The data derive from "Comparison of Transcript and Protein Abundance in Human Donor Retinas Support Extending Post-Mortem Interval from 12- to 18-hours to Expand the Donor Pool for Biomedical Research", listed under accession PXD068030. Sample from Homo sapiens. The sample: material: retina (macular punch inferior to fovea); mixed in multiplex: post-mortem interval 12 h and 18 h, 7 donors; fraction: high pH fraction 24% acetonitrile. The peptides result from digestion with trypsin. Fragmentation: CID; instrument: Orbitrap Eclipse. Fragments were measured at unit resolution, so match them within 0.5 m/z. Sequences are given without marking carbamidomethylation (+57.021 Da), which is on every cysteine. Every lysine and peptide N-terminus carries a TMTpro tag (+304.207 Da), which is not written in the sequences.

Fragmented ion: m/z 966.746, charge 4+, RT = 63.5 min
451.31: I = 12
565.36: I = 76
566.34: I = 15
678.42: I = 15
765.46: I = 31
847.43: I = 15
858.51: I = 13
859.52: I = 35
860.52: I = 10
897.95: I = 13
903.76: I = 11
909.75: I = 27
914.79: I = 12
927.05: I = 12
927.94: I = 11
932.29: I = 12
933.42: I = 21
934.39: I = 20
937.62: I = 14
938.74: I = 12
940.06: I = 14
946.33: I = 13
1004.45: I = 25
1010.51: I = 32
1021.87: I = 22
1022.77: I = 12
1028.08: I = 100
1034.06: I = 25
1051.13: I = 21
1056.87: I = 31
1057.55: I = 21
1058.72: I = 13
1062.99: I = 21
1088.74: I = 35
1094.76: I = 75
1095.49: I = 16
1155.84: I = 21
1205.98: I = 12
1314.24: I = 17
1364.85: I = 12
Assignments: 565.36 [y2+] | 765.46 [y4+] | 1057.55 [y24+++] | 1155.84 [b15++] | 678.42 [y3+] | 566.34 [y2+ iso1] | 937.62 [y6+] | 451.31 [y1+] | 1205.98 [b16++]
Rank 1: FQDSEFSSSQGEDEKTSQTSLTASINK, highly likely, 90%
PTMs: only the fixed ones
Formula: C146[13C]21H266N36[15N]6O61
Theoretical neutral mass: 3862.9530 Da
Backbone bonds with an ion: 8 of 26
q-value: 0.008
Protein match: Soluble lamin-associated protein of 75 kDa (FAM169A, Q9Y6X4)
Taxon: Homo sapiens
Residues whose order the peaks leave open: F1-D3, S4-K15, S17-L21, T22-A23